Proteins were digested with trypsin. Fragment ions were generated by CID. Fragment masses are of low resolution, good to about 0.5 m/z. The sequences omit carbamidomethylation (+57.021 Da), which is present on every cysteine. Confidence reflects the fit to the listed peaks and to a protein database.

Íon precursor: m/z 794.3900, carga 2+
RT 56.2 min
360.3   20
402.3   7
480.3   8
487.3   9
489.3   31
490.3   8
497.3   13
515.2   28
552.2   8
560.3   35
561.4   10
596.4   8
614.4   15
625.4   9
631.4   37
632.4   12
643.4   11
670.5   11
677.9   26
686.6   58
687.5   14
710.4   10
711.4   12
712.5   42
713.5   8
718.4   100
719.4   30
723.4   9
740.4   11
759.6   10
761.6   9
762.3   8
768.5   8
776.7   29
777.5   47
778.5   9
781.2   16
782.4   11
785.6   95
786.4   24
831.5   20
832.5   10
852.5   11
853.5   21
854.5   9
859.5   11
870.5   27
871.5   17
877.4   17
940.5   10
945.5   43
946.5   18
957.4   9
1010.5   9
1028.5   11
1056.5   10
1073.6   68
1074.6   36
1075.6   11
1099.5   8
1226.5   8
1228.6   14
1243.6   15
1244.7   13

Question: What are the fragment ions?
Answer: 360.3 y3 | 489.3 y4 | 560.3 y5 | 631.4 y6 | 718.4 y7 | 831.5 y8 | 945.5 y9 | 1073.6 y10 | 1243.6 y12 | 686.6 y13²⁺ | 402.3 b4 | 515.2 b5 | 643.4 b6 | 870.5 b8 | 957.4 b9 | 1028.5 b10 | 1099.5 b11 | 1228.6 b12 | 1056.5 y10-NH3 | 497.3 b5-H2O | 740.4 b7-NH3 | 852.5 b8-H2O | 853.5 b8-NH3 | 940.5 b9-NH3 | 1010.5 b10-H2O | 487.3 a5 | 785.6 prec-H2O²⁺ | 490.3 y4+i | 561.4 y5+i | 632.4 y6+i | 719.4 y7+i | 832.5 y8+i | 854.5 b8-NH3+i | 871.5 b8+i | 946.5 y9+i | 1074.6 y10+i | 1244.7 y12+i

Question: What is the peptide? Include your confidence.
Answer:
1. TDQGIQNLSAAEANR - very strong, 99%

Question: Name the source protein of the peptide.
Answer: Catalase (A0A8W8J4B0), residues 301 to 315; number of other genes with the same peptide: 12.

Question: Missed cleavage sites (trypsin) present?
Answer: No missed cleavages.